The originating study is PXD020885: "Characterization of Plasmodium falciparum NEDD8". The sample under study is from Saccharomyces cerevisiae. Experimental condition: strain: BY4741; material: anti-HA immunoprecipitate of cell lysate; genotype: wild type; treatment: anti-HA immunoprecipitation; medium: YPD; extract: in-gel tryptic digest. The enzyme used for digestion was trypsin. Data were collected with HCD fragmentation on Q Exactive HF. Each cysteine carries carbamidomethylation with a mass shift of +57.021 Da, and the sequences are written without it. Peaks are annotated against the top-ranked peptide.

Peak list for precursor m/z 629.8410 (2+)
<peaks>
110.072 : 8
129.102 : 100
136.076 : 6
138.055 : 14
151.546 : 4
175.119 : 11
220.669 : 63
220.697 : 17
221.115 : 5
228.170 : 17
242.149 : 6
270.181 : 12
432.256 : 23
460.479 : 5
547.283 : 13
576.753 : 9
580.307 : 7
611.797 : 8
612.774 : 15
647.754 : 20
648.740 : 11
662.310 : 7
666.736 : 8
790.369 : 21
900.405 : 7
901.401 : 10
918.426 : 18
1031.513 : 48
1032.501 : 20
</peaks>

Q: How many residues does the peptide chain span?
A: 11 residues in total.

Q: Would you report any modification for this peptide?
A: Nope.

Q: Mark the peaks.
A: y(1) (175.12) | y(4) (432.26) | y(5) (547.28) | y(6) (662.31) | y(7) (790.37) | y(8) (918.43) | y(9) (1031.51) | y(10)^2 (580.31) | b(2) (228.17) | y(8)-17 (901.40)

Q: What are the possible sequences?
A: VKLQQDDIGSR
Est. probability: 99%
Also possible: n/a